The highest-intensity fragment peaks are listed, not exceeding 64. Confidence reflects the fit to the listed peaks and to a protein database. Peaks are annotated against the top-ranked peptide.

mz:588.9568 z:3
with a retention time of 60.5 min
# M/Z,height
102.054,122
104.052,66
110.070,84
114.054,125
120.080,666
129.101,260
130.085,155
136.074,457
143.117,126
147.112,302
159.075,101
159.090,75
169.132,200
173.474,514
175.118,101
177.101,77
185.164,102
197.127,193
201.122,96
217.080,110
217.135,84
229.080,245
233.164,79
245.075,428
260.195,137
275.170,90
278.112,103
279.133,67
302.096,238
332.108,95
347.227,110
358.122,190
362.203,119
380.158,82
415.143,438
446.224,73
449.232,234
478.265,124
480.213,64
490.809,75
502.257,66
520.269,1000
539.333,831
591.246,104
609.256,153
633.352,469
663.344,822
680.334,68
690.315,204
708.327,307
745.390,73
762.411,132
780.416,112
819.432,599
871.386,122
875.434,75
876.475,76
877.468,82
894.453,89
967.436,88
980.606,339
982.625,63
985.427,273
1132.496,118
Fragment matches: 147.112 -> y1 | 275.170 -> y3 | 362.203 -> y4 | 449.232 -> y5 | 520.269 -> y6 | 633.352 -> y7 | 780.416 -> y8 | 894.453 -> y9 | 480.213 -> b4 | 609.256 -> b5 | 708.327 -> b6 | 871.386 -> b7 | 985.427 -> b8 | 1132.496 -> b9 | 129.101 -> y1-18 | 130.085 -> y1-17 | 502.257 -> y6-18 | 762.411 -> y8-18 | 591.246 -> b5-18 | 690.315 -> b6-18 | 102.054 -> a1 | 201.122 -> a2 | 680.334 -> a6 | 159.075 -> int AS | 278.112 -> int YN | 110.070 -> imm(H) | 120.080 -> imm(F) | 136.074 -> imm(Y)
First choice: EVNHEVYNFLASSGAK (high)
Modified residues: none
Chemical formula: C78H117N21O26
Precursor error: +0.4 ppm
Matched intensity: 46%
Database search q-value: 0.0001
Residues the ladder does not order: E1-H4, G14-A15

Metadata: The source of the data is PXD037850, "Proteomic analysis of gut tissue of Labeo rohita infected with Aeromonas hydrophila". Sample from Labeo rohita. Enzyme used for proteolysis: trypsin. Mass spectrometer Orbitrap Fusion, fragmentation HCD.